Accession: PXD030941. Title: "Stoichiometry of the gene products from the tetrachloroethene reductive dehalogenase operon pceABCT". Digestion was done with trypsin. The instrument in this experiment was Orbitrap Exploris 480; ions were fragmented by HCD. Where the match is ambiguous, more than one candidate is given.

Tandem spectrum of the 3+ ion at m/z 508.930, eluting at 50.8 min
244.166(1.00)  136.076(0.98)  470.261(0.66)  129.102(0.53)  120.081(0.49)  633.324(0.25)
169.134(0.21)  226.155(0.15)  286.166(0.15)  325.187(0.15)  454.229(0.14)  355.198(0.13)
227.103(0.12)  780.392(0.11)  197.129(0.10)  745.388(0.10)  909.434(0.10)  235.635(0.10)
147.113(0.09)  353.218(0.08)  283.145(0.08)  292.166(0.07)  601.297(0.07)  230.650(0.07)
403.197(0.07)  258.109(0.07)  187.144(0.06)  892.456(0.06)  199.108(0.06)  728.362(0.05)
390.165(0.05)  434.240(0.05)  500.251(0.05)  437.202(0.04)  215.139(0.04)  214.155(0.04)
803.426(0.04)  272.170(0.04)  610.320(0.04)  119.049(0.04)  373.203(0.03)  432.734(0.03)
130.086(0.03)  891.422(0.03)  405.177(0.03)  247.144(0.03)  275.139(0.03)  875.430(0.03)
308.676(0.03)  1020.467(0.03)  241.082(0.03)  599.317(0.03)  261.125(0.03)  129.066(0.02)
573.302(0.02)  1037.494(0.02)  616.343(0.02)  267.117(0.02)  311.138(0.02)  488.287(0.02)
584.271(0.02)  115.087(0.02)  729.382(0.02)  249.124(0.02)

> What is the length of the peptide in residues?
The peptide is 12 residues long.

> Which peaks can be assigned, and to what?
y1 +K (147.113), y2 +P (244.166), y4 +PE (470.261), y4^2+ (235.635), y5 +Y (633.324), y6 +F (780.392), y7 +E (909.434), y8 +Q (1037.494), b2 +YK (292.166), b4 +PV (488.287), b5 +Q (616.343), b5^2+ (308.676), b6 +E (745.388), b7 +F (892.456), y1-H2O (129.102), y1-NH3 (130.086), y2-H2O (226.155), y3-H2O (355.198), y7-H2O (891.422), y8-NH3 (1020.467), b2-NH3 (275.139), b5-NH3 (599.317), b6-NH3 (728.362), b7-NH3 (875.430), PV-CO internal (169.134), PV internal (197.129), PE-CO internal (199.108), PE internal (227.103), QE internal (258.109), YP internal (261.125), FY-CO internal (283.145), FY internal (311.138), PVQ internal (325.187), YPE internal (390.165), QEF internal (405.177), PVQE internal (454.229), PVQEF internal (601.297), Imm-F (120.081), Imm-Y (136.076)

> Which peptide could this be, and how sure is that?
YKPVQEFYPEPK, 0.99

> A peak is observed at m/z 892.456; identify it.
m/z 892.456 is b7: the first 7 residues (YKPVQEF), charge 1+.

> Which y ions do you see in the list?
y1, y2, y4, y5, y6, y7 and y8.

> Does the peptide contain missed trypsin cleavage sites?
None.